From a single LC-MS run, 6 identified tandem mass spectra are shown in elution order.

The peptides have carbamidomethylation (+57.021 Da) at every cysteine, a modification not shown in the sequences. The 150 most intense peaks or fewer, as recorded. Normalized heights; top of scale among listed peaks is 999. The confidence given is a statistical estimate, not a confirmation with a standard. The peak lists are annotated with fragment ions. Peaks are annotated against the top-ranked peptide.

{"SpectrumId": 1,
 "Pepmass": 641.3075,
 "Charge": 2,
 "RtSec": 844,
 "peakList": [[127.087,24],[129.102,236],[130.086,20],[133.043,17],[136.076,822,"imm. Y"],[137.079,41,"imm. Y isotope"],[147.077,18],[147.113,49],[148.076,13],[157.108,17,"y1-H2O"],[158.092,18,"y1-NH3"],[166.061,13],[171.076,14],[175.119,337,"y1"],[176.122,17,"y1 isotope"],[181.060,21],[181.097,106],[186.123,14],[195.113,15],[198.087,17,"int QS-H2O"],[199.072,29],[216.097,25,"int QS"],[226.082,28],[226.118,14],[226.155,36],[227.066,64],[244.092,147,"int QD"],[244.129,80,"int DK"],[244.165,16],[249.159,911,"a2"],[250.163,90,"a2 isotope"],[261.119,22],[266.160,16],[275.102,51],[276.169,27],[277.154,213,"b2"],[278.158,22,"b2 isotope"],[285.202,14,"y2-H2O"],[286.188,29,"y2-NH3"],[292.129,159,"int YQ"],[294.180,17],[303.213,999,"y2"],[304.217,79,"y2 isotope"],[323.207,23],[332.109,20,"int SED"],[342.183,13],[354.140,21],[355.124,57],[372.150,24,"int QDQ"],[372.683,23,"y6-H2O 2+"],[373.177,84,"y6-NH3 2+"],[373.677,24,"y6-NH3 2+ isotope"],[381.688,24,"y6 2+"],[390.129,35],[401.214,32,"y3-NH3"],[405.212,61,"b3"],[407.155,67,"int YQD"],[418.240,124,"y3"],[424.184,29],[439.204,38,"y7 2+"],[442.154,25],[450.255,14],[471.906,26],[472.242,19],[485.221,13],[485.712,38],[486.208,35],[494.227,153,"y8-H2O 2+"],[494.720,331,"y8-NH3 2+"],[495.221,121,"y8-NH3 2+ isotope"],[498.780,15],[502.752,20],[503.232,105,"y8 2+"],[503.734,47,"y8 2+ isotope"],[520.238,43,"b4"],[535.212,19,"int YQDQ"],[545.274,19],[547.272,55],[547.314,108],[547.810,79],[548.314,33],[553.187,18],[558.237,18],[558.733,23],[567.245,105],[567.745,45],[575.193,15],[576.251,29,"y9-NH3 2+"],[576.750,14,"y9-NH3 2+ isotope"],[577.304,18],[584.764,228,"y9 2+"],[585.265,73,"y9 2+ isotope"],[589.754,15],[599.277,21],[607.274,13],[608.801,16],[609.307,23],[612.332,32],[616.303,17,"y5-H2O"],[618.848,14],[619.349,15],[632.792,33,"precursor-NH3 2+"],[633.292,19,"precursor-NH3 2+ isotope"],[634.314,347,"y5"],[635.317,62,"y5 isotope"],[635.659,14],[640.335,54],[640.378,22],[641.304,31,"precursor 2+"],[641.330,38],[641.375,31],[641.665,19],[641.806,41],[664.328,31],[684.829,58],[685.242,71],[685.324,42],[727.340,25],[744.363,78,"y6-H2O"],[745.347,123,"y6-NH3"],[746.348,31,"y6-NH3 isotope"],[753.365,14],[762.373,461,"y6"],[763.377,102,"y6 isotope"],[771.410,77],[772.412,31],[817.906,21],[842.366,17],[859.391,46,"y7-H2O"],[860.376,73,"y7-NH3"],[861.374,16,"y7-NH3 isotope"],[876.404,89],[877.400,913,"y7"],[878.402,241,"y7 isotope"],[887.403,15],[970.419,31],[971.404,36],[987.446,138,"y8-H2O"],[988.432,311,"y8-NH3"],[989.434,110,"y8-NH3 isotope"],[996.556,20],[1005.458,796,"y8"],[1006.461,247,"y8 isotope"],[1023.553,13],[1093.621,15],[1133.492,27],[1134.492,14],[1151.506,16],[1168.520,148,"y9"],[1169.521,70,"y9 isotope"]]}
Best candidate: LYQDQSEDKR
ID confidence: 0.99

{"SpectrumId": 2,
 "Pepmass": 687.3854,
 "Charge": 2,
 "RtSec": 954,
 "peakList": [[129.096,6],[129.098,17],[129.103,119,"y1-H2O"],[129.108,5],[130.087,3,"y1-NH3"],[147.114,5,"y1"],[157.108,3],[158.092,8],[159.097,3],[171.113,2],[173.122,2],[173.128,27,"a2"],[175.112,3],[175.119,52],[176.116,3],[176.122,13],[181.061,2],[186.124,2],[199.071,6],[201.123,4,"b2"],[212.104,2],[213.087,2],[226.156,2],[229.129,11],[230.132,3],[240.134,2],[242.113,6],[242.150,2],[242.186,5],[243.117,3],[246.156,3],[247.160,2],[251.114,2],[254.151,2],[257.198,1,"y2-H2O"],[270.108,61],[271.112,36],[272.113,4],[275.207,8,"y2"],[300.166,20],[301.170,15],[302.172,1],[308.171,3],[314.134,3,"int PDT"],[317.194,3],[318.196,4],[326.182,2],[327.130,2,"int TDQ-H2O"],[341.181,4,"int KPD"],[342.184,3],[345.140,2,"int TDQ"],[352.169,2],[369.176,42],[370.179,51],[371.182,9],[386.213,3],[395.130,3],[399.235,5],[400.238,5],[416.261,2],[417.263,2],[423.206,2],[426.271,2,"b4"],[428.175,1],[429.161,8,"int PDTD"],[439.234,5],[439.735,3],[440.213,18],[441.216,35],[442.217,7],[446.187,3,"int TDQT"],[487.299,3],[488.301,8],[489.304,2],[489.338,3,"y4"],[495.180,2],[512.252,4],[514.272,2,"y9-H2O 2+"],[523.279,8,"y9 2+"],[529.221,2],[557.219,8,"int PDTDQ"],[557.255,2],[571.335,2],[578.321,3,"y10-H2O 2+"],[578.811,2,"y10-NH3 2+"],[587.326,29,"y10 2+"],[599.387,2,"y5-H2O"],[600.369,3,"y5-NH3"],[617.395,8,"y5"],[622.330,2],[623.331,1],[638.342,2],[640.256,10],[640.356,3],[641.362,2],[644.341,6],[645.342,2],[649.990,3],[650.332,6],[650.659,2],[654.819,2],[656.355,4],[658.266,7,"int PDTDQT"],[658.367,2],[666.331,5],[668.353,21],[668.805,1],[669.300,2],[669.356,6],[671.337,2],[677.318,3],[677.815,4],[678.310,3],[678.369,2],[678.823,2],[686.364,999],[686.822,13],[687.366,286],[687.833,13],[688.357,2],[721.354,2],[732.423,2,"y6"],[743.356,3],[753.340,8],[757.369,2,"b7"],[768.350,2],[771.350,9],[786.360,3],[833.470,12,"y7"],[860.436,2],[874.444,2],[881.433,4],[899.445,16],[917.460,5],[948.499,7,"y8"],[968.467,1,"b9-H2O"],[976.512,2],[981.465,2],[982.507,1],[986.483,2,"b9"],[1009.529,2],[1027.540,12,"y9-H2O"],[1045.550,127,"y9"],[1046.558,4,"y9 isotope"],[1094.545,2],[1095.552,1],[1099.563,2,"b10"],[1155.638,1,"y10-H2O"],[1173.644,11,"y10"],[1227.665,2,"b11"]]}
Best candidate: SIKPDTDQTLKK
ID confidence: 0.99

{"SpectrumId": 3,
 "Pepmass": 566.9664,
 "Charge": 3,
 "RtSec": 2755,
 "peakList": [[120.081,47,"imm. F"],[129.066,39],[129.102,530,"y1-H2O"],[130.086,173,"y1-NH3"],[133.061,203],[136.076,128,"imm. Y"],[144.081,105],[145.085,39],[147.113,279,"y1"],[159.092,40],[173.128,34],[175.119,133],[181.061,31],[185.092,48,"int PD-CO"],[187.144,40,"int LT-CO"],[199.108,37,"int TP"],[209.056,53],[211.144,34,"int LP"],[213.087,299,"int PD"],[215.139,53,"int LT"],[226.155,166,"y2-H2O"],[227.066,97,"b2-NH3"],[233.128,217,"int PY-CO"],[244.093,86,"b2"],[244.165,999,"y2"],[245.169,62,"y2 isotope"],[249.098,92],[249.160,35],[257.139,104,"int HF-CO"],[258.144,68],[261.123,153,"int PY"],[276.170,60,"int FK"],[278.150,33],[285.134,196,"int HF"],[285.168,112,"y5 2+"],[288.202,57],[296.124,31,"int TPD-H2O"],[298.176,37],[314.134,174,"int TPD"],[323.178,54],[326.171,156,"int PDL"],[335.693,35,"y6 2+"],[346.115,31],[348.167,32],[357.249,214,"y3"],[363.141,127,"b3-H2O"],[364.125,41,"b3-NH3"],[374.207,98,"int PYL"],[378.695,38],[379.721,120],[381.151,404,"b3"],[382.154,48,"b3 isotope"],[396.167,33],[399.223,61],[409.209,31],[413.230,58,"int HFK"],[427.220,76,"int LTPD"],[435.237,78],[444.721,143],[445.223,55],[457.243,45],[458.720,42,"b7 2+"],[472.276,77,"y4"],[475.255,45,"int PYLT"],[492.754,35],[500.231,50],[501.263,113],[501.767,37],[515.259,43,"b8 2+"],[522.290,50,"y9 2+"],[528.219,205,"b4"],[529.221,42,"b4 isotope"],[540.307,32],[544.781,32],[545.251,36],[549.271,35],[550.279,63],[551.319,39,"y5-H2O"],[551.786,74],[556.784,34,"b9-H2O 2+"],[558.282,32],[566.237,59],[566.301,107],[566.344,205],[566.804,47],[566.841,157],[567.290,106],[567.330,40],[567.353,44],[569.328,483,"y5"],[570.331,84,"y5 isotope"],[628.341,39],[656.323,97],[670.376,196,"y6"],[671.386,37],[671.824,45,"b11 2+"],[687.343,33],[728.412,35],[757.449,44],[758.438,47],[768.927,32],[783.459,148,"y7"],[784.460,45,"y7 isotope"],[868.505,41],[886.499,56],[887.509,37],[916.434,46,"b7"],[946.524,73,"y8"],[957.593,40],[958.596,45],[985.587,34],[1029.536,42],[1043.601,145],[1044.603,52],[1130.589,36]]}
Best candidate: DQHFKPYLTPDLPK
ID confidence: 0.99

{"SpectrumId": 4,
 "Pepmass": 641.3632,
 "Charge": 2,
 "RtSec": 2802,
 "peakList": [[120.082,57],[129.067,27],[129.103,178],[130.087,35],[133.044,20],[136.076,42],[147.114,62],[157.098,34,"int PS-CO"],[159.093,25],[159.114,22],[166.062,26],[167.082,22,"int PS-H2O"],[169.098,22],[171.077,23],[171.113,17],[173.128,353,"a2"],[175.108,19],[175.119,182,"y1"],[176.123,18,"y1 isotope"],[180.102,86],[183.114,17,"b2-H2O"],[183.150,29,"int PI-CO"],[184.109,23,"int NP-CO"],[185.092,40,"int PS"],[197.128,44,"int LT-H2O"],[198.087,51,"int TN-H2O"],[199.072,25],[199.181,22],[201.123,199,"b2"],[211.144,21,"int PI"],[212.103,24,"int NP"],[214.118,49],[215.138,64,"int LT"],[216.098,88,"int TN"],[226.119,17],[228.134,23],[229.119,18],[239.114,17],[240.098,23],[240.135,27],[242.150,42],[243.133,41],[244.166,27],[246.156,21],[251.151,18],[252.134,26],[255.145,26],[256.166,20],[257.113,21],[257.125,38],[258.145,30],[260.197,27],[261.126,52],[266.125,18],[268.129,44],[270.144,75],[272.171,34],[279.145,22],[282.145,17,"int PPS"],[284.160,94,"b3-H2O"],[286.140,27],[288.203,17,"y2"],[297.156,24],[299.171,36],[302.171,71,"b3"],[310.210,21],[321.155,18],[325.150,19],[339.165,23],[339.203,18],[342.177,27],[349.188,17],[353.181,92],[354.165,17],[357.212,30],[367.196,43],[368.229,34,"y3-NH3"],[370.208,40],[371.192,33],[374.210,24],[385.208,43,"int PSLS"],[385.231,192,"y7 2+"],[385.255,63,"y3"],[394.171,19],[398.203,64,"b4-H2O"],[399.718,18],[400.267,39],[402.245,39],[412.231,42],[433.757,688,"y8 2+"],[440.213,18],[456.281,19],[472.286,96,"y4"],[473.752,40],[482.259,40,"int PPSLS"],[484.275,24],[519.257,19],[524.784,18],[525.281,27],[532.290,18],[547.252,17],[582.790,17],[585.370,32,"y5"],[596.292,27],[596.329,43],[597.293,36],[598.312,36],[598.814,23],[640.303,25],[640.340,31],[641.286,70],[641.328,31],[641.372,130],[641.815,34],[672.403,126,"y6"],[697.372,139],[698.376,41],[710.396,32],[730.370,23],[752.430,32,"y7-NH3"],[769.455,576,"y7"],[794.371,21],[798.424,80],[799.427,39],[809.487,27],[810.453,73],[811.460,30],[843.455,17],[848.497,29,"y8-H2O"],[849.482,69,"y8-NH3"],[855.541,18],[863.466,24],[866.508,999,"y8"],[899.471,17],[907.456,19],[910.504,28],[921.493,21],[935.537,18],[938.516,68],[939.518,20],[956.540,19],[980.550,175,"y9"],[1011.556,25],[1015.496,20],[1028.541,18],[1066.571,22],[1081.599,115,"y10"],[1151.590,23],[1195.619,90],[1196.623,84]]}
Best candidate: SLTNPPSLSPIR
ID confidence: 0.98

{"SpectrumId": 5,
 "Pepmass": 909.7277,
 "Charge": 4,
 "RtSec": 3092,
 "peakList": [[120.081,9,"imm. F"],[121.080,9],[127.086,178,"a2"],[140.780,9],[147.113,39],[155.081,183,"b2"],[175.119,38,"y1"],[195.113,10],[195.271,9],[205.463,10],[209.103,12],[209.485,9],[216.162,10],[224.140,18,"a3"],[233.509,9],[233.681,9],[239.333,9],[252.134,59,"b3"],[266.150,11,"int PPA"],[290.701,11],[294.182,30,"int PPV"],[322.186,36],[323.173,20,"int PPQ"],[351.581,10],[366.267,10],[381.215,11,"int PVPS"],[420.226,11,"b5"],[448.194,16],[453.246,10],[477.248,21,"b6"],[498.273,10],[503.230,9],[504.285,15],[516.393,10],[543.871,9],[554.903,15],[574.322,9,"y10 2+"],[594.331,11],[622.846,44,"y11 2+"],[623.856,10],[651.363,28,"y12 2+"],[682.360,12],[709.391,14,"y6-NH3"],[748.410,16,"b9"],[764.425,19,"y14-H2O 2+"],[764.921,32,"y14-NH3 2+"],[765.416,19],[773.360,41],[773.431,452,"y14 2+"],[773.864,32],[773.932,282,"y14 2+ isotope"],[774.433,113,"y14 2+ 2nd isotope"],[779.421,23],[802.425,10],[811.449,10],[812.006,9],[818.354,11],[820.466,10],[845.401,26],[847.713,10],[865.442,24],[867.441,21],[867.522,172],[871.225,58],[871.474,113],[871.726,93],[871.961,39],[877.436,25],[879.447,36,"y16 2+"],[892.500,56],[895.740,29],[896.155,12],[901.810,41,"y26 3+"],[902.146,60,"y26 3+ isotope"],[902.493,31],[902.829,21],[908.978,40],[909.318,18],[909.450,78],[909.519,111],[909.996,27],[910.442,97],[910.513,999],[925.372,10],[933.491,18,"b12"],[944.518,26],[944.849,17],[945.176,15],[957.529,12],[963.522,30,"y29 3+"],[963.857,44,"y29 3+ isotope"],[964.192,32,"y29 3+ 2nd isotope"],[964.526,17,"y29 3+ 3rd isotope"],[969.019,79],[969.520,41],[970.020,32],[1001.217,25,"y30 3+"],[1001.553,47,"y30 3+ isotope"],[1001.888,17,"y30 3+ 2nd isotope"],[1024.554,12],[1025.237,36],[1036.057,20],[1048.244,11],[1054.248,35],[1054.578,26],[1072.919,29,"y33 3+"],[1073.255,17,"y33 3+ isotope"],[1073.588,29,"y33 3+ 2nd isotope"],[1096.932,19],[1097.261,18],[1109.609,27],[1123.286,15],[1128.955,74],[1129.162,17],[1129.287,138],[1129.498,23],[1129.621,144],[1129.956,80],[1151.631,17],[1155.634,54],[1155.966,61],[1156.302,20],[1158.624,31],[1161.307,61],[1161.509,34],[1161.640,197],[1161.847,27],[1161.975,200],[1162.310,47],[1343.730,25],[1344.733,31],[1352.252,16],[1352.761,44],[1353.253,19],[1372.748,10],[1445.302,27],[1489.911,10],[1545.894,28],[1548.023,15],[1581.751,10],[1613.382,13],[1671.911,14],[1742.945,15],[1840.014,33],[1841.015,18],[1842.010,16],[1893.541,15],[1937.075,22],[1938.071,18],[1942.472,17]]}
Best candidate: GPPPAGSALGGAPPVPSRPGASPDPFGPPPQVPSRPNR
ID confidence: 0.90

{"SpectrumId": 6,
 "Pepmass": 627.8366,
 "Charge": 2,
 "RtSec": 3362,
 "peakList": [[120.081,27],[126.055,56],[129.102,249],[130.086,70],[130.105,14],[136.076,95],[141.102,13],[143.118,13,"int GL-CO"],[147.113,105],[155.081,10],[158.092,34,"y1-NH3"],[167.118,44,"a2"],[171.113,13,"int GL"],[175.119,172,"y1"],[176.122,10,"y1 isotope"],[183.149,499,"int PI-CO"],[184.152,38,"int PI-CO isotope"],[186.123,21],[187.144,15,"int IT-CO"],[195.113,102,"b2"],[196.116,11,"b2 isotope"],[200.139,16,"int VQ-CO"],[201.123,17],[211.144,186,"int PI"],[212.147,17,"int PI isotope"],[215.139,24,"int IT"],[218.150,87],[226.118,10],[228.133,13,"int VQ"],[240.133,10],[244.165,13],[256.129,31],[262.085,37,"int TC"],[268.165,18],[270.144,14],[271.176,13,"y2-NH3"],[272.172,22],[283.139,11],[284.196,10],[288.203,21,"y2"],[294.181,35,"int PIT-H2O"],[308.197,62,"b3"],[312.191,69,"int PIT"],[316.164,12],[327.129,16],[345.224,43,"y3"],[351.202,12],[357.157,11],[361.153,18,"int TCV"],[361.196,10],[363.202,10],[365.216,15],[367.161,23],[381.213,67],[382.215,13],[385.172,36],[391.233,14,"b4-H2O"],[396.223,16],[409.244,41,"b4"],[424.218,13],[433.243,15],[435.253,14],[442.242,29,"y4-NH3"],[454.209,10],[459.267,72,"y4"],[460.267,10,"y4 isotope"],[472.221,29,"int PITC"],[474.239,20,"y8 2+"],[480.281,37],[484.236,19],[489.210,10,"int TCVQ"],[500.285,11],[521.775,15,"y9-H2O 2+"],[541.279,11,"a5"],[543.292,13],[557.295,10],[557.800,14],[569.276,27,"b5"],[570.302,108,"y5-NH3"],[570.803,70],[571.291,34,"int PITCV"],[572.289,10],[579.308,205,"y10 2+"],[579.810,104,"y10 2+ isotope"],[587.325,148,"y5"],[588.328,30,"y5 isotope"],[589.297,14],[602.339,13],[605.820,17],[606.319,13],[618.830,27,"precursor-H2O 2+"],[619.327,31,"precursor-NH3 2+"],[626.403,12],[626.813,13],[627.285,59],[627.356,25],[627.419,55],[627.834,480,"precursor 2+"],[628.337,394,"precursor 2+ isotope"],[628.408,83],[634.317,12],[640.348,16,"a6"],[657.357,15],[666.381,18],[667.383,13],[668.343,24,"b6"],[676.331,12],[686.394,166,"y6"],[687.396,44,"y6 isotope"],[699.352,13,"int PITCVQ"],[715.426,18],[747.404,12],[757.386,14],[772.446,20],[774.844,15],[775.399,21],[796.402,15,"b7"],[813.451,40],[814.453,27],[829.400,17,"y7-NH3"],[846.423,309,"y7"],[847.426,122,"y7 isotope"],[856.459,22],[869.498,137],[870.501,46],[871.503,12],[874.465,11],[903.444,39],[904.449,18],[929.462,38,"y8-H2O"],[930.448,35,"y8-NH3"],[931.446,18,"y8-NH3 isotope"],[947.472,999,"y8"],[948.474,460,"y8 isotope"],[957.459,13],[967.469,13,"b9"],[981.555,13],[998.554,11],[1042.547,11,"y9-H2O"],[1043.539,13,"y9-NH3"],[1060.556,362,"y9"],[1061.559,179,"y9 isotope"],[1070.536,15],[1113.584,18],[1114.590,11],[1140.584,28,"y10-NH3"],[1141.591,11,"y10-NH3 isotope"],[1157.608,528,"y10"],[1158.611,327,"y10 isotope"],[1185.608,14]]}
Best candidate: PPITCVQNGLR
ID confidence: 0.99

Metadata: Origin (species): Homo sapiens. Experimental condition: clinical group: histologically normal; time: fetal; material: gut; extract: basic reversed-phase peptide fractionation; method: basic reversed-phase fractionation, LTQ Orbitrap Elite; fraction: 24. Fragmentation was carried out by HCD.